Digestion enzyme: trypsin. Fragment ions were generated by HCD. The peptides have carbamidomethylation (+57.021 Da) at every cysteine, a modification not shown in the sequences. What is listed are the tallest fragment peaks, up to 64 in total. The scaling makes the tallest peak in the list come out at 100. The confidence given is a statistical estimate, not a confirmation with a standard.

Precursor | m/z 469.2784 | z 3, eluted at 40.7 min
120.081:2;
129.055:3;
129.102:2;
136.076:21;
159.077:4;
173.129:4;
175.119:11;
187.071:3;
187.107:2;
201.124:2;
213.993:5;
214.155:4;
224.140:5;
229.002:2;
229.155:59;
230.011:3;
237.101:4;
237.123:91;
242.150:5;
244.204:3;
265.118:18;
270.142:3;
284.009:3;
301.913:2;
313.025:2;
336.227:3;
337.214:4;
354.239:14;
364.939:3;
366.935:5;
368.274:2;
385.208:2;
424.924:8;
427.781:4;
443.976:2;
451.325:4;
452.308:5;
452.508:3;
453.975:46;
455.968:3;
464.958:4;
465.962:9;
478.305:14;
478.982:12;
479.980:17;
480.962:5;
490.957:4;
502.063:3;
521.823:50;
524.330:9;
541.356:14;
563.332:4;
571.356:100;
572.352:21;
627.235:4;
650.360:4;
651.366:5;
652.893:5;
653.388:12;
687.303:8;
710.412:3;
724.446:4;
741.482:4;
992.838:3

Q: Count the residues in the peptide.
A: 12 residues long.

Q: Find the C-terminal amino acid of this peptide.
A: That is arginine (R).

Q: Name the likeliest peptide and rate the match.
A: TYVSTITVPLRR
How sure: 0.99
Next best: nothing close

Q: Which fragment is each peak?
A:
  175.119 y_1
  541.356 y_4
  741.482 y_6
  427.781 y_7++
  478.305 y_8++
  521.823 y_9++
  571.356 y_10++
  652.893 y_11++
  265.118 b_2
  524.330 y_4-NH3
  724.446 y_6-NH3
  237.123 a_2
  173.129 TV-CO internal
  187.107 VS internal
  201.124 TV internal
  136.076 Imm-Y

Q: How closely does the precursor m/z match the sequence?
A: The mass error is +3.2 ppm, as the calculated m/z is 469.2769.

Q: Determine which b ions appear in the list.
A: b2.